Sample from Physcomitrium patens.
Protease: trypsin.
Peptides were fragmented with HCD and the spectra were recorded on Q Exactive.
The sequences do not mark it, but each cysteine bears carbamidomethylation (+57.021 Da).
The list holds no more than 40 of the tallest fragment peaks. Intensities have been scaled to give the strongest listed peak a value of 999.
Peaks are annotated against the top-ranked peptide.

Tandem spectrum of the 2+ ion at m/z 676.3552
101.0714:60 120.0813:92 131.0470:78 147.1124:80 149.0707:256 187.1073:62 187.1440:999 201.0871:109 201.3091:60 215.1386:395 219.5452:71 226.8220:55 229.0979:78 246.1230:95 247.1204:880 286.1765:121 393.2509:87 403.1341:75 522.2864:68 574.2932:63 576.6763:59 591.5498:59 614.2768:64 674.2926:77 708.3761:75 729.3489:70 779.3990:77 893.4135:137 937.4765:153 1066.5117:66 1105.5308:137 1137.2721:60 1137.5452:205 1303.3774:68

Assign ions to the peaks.
147.1124 [y(1)]; 393.2509 [y(3)]; 522.2864 [y(4)]; 708.3761 [y(5)]; 779.3990 [y(6)]; 937.4765 [y(8)]; 1066.5117 [y(9)]; 1137.5452 [y(10)]; 215.1386 [b(2)]; 286.1765 [b(3)]; 187.1440 [a(2)]; 201.0871 [internal-AE]; 120.0813 [immonium F]

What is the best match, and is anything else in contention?
TLAESAAWEFVK
Reliability: 90%
Next best: none close

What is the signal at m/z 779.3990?
m/z 779.3990 is labelled y(6), which refers to the last 6 residues (AWEFVK), charge 1+.